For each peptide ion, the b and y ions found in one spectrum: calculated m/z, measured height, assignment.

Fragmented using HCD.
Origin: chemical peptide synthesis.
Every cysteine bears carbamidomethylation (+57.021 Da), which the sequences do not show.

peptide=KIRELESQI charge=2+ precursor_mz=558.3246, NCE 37
132.1019 / 298 y1; 242.1863 / 18 b2; 260.1605 / 45 y2; 264.1686 / 23 b4^2+; 320.7107 / 77 b5^2+
347.1925 / 41 y3; 385.2320 / 244 b6^2+; 398.2874 / 108 b3; 428.7480 / 319 b7^2+; 492.7773 / 157 b8^2+
527.3300 / 171 b4; 640.4141 / 272 b5; 769.4567 / 999 b6; 856.4887 / 460 b7; 984.5472 / 335 b8
987.5469 / 120 y8

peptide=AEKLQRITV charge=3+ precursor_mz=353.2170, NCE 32
118.0863 / 230 y1; 201.0870 / 119 b2; 219.1339 / 189 y2; 363.7165 / 179 b6^2+; 420.2585 / 19 b7^2+
429.2820 / 136 y7^2+; 442.2660 / 40 b4; 488.3191 / 211 y4; 493.8033 / 28 y8^2+; 616.3777 / 543 y5
726.4257 / 24 b6; 729.4617 / 999 y6

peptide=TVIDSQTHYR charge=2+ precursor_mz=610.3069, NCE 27
175.1190 / 92 y1; 201.1234 / 679 b2; 338.1823 / 140 y2; 396.1934 / 117 y6^2+; 475.2412 / 76 y3
510.2489 / 760 y8^2+; 559.7831 / 102 y9^2+; 576.2889 / 138 y4; 704.3475 / 113 y5; 791.3795 / 328 y6
906.4064 / 738 y7; 1019.4905 / 999 y8

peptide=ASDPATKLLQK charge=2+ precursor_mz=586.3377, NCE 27
147.1128 / 81 y1; 159.0764 / 36 b2; 274.1034 / 50 b3; 275.1714 / 49 y2; 371.1561 / 16 b4
388.2554 / 25 y3; 401.2633 / 13 y7^2+; 442.1932 / 22 b5; 449.7896 / 999 y8^2+; 501.3395 / 37 y4
507.3031 / 250 y9^2+; 513.2849 / 8 b10^2+; 543.2409 / 24 b6; 550.8192 / 105 y10^2+; 629.4344 / 46 y5
671.3359 / 9 b7; 730.4822 / 93 y6; 784.4199 / 33 b8; 801.5193 / 77 y7; 897.5040 / 59 b9
898.5720 / 290 y8; 1013.5990 / 65 y9; 1025.5626 / 53 b10; 1100.6310 / 5 y10

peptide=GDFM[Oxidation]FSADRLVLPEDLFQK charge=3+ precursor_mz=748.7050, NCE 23
147.1128 / 16 y1; 173.0557 / 14 b2; 275.1714 / 13 y2; 320.1241 / 67 b3; 422.2398 / 19 y3
438.7267 / 548 y7^2+; 467.1595 / 113 b4; 495.2687 / 269 y8^2+; 522.2162 / 90 b9^2+; 535.3239 / 26 y4
544.8030 / 4 y9^2+; 578.7582 / 229 b10^2+; 628.2924 / 468 b11^2+; 650.3508 / 25 y5; 679.3956 / 17 y11^2+
684.8345 / 458 b12^2+; 701.2599 / 19 b6; 733.3608 / 21 b13^2+; 736.9090 / 38 y12^2+; 772.2971 / 7 b7
772.4276 / 99 y13^2+; 779.3934 / 31 y6; 815.9436 / 269 y14^2+; 876.4462 / 999 y7; 889.4778 / 342 y15^2+
962.9955 / 126 y16^2+; 989.5302 / 395 y8; 1036.5297 / 24 y17^2+; 1043.4250 / 21 b9; 1088.5986 / 61 y9
1156.5092 / 77 b10; 1201.6827 / 6 y10; 1255.5776 / 132 b11; 1368.6616 / 106 b12

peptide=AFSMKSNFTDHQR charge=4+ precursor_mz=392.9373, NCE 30
175.1190 / 999 y1; 219.1128 / 136 b2; 220.6219 / 217 y3^2+; 283.1438 / 86 b5^2+; 303.1775 / 285 y2
421.8681 / 112 y10^3+; 440.2365 / 655 y3; 450.8788 / 204 y11^3+; 459.2148 / 70 y7^2+; 502.7309 / 306 y8^2+
555.2634 / 293 y4; 566.7783 / 441 y9^2+; 632.2986 / 76 y10^2+; 656.3110 / 308 y5; 803.3795 / 161 y6
917.4224 / 112 y7; 1004.4544 / 209 y8

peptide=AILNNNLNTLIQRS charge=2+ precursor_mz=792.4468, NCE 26
106.0499 / 15 y1; 185.1284 / 664 b2; 262.1510 / 462 y2; 298.2125 / 244 b3; 390.2096 / 999 y3
412.2554 / 108 b4; 503.2936 / 834 y4; 526.2984 / 141 b5; 586.8228 / 54 y10^2+; 616.3777 / 365 y5
640.3413 / 141 b6; 643.8442 / 175 y11^2+; 700.3862 / 606 y12^2+; 717.4254 / 422 y6; 739.9255 / 110 b13^2+
753.4254 / 129 b7; 756.9283 / 39 y13^2+; 831.4683 / 839 y7; 867.4683 / 31 b8; 944.5524 / 405 y8
968.5160 / 48 b9; 1058.5953 / 352 y9; 1081.6000 / 44 b10; 1172.6382 / 340 y10; 1194.6841 / 45 b11
1286.6812 / 451 y11; 1322.7427 / 14 b12; 1399.7653 / 154 y12

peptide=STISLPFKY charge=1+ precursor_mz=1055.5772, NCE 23
310.1761 / 48 y2; 389.2031 / 36 b4; 502.2871 / 44 b5; 554.2973 / 999 y4; 667.3813 / 88 y5
746.4083 / 40 b7; 754.4134 / 114 y6; 867.4974 / 38 y7; 874.5033 / 208 b8

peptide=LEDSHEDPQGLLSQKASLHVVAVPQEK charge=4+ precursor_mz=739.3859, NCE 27
147.1128 / 228 y1; 243.1339 / 207 b2; 276.1554 / 129 y2; 501.2667 / 876 y4; 503.7876 / 168 y9^2+
526.2200 / 107 b9^2+; 554.7307 / 444 b10^2+; 578.6685 / 103 y16^3+; 582.2518 / 92 b5; 600.3351 / 163 y5
611.2728 / 234 b11^2+; 639.3643 / 112 y12^2+; 671.3723 / 461 y6; 696.0115 / 862 b19^3+; 710.4074 / 600 y20^3+
711.3308 / 180 b13^2+; 729.0343 / 606 b20^3+; 748.7498 / 87 y21^3+; 762.0571 / 189 b21^3+; 770.4407 / 999 y7
785.7361 / 203 b22^3+; 810.9570 / 515 y15^2+; 818.7590 / 106 b23^3+; 837.4503 / 166 y23^3+; 839.4076 / 106 b15^2+
867.4991 / 384 y16^2+; 869.5091 / 355 y8; 904.8032 / 265 y25^3+; 952.5518 / 124 y18^2+; 974.9842 / 304 b18^2+
1043.5137 / 183 b19^2+; 1108.4541 / 219 b10; 1221.5382 / 135 b11; 1334.6223 / 87 b12

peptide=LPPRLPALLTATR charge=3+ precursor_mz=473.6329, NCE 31
175.1190 / 33 y1; 211.1441 / 56 b2; 224.6293 / 10 y4^2+; 232.6526 / 7 b4^2+; 276.1666 / 19 y2
281.1714 / 19 y5^2+; 289.1947 / 3 b5^2+; 347.2037 / 61 y3; 373.2396 / 70 b7^2+; 421.7584 / 4 y8^2+
429.7816 / 45 b8^2+; 448.2514 / 242 y4; 464.2980 / 9 b4; 486.3237 / 3 b9^2+; 556.3510 / 15 y10^2+
561.3355 / 145 y5; 577.3820 / 8 b5; 604.8773 / 999 y11^2+; 653.4037 / 300 y12^2+; 674.4196 / 36 y6
745.4567 / 143 y7; 745.4719 / 143 b7; 842.5094 / 24 y8; 858.5560 / 85 b8; 955.5935 / 19 y9

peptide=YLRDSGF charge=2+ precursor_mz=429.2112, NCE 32
166.0863 / 917 y1; 223.1077 / 221 y2; 277.1547 / 51 b2; 310.1397 / 6 y3; 433.2558 / 89 b3
548.2827 / 179 b4; 581.2678 / 868 y5; 635.3148 / 182 b5; 692.3362 / 779 b6; 694.3519 / 999 y6

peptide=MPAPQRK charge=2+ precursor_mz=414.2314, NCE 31
147.1128 / 612 y1; 229.1005 / 209 b2; 264.6663 / 147 y4^2+; 300.1376 / 283 b3; 348.7112 / 865 y6^2+
528.3253 / 999 y4; 599.3624 / 415 y5; 696.4152 / 900 y6

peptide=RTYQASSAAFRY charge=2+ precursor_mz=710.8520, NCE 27
182.0812 / 261 y1; 258.1561 / 51 b2; 338.1823 / 45 y2; 421.2194 / 25 b3; 468.7303 / 53 b9^2+
485.2507 / 34 y3; 542.2645 / 65 b10^2+; 549.2780 / 79 b4; 620.3151 / 999 b5; 627.3250 / 39 y5
707.3471 / 71 b6; 714.3569 / 51 y6; 794.3792 / 82 b7; 865.4163 / 190 b8; 872.4261 / 104 y8
936.4534 / 360 b9; 1000.4847 / 68 y9; 1083.5217 / 175 b10; 1163.5480 / 114 y10; 1264.5957 / 181 y11